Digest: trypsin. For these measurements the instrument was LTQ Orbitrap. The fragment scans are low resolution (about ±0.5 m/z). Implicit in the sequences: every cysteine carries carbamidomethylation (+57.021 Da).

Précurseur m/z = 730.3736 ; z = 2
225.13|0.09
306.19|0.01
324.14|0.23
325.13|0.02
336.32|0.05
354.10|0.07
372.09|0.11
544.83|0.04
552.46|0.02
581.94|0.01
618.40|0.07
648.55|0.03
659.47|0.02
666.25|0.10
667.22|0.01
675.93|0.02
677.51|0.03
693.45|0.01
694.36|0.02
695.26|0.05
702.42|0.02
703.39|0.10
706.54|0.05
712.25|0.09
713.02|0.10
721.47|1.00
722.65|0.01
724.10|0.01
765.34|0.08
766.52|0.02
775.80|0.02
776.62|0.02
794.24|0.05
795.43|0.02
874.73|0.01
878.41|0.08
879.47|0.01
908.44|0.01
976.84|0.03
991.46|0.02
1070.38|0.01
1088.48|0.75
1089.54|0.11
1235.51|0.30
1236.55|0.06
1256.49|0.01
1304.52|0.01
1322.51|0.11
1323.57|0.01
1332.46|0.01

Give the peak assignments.
y6 = 666.25, y7 = 765.34, y8 = 878.41, y9 = 991.46, y10 = 1088.48, y10^2+ = 544.83, y11 = 1235.51, y11^2+ = 618.40, y12 = 1322.51, b2 = 225.13, b3 = 372.09, b6 = 695.26, b7 = 794.24, b8 = 908.44, b11 = 1256.49, b3-H2O = 354.10, parent-H2O^2+ = 721.47, y6 M+1 = 667.22, y7 M+1 = 766.52, b7 M+1 = 795.43, y8 M+1 = 879.47, y10 M+1 = 1089.54, y11 M+1 = 1236.55, y12 M+1 = 1323.57

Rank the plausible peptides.
  HSFPILVNSCTGK (confident, 99%)